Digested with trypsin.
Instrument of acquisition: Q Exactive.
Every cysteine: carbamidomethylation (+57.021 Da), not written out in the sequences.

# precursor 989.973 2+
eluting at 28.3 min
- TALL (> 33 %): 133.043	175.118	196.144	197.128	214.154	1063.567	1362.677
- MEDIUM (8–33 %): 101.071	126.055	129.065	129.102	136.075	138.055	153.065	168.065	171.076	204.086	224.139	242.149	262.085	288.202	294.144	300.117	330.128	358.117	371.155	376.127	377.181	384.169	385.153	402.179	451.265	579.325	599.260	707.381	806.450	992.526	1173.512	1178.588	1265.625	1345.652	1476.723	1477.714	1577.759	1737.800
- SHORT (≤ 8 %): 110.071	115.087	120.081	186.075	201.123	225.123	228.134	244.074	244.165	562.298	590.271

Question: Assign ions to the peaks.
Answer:
- 175.118: y1 +R
- 288.202: y2 +I
- 451.265: y3 +Y
- 579.325: y4 +Q
- 707.381: y5 +Q
- 806.450: y6 +V
- 992.526: y7 +W
- 1063.567: y8 +A
- 1178.588: y9 +D
- 1265.625: y10 +S
- 1362.677: y11 +P
- 1476.723: y12 +N
- 1577.759: y13 +T
- 1737.800: y14 +C
- 242.149: b2 +QI
- 402.179: b3 +C
- 562.298: y4-NH3
- 1345.652: y11-NH3
- 224.139: b2-H2O
- 225.123: b2-NH3
- 384.169: b3-H2O
- 385.153: b3-NH3
- 599.260: b5-H2O
- 101.071: a1
- 214.154: a2
- 228.134: VQ internal
- 244.074: CT-H2O internal
- 262.085: CT internal
- 300.117: PSD internal
- 358.117: CTN-H2O internal
- 371.155: PSDA internal
- 376.127: CTN internal
- 133.043: imm. C(cam)
- 136.075: imm. Y
- 1477.714: y12 13C

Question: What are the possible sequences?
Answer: QICTNPSDAWVQQYIR (secure, 99%)